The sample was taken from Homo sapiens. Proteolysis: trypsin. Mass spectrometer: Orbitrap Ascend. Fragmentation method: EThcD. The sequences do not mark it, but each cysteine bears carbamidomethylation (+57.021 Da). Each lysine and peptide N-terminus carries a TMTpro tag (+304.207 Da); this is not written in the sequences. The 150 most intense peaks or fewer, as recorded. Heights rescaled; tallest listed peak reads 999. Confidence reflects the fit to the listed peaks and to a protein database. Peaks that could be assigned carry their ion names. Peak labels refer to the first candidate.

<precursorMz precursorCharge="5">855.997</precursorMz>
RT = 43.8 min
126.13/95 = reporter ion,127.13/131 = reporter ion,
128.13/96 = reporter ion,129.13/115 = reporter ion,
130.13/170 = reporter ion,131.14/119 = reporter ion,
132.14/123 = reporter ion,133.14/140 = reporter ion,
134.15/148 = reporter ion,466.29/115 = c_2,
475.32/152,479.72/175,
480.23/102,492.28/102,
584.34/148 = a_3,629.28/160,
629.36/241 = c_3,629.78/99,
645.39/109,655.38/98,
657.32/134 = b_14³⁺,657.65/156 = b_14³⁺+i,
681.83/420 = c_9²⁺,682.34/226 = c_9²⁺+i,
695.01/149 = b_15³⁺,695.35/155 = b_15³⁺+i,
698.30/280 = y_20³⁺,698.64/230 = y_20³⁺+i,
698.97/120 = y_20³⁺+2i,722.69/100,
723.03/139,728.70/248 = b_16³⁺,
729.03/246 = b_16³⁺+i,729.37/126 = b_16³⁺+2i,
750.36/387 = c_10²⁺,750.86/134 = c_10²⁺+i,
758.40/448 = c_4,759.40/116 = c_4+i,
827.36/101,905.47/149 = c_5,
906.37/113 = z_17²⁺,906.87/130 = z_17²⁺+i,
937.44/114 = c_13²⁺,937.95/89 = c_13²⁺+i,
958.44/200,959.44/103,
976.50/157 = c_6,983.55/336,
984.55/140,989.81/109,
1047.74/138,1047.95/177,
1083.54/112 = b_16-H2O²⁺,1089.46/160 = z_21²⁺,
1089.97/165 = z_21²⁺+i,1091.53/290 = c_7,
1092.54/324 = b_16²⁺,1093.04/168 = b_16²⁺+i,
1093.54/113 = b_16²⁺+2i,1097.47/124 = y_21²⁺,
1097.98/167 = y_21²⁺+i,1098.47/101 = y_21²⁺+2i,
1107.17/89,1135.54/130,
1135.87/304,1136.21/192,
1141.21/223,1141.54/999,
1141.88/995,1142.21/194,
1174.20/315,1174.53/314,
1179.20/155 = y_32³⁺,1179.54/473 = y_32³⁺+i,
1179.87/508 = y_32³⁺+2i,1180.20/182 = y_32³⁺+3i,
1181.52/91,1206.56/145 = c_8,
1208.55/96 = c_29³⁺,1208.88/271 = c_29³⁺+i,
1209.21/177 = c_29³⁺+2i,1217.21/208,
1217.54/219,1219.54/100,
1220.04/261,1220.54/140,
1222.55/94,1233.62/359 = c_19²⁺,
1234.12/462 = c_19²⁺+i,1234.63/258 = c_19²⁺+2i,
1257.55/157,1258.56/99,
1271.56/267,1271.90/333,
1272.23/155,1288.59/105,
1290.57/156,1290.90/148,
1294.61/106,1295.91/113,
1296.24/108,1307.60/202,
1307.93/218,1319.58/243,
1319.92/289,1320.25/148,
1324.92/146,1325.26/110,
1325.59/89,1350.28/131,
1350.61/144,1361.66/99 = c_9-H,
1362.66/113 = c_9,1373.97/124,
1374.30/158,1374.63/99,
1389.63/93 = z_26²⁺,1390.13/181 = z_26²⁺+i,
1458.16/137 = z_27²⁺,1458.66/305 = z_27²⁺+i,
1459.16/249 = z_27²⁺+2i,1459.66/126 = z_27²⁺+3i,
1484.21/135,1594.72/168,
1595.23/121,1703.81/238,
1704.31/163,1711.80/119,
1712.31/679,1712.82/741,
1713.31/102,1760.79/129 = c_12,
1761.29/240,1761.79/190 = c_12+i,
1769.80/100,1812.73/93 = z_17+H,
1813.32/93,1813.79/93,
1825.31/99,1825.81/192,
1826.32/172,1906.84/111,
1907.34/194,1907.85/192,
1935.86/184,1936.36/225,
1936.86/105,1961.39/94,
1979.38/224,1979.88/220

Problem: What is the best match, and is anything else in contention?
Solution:
* SGYEFADDRHTCILITPPANPCEDGSHTCAPAGQAR | 98%

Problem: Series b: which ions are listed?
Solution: b14, b15 and b16.